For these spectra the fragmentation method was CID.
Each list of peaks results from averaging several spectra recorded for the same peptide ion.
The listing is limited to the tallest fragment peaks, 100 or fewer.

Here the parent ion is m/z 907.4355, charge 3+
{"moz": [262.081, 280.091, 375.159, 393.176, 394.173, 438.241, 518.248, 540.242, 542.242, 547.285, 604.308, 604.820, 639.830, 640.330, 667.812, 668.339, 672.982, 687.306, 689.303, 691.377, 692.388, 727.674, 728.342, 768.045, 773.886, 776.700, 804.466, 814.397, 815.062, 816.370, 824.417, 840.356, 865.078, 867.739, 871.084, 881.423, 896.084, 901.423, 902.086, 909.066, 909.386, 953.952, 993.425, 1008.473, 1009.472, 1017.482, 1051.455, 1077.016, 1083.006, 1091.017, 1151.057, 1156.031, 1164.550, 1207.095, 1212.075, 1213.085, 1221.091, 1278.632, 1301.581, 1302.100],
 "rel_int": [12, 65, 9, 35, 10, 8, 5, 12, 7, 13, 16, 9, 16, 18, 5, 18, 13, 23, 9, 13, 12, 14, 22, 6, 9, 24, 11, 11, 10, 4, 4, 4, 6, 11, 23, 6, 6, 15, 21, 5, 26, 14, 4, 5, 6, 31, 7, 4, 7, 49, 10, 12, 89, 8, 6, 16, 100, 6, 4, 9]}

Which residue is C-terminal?
Threonine, i.e. T.

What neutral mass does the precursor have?
Subtract 1.00728 from the m/z and multiply the result by 3: 2719.285 Da.

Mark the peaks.
280.091: y(2), 393.176: y(3), 540.242: y(4), 687.306: y(5), 438.241: b(4), 691.377: b(7), 804.466: b(8), 547.285: b(11)++, 604.308: b(12)++, 1278.632: b(13), 639.830: b(13)++, 668.339: b(14)++, 773.886: b(16)++, 824.417: b(17)++, 881.423: b(18)++, 1017.482: b(21)++, 1091.017: b(22)++, 1164.550: b(23)++, 1221.091: b(24)++, 262.081: y(2)-H2O, 375.159: y(3)-H2O, 1008.473: b(21)-H2O++, 1156.031: b(23)-NH3++, 1212.075: b(24)-H2O++, 901.423: parent-H2O+++, 394.173: y(3) iso1, 604.820: b(12)++ iso1, 640.330: b(13)++ iso1

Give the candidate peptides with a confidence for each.
* KHTAPGVLSMANAGPNTNGSQFFIC[+57.0215]T, 99%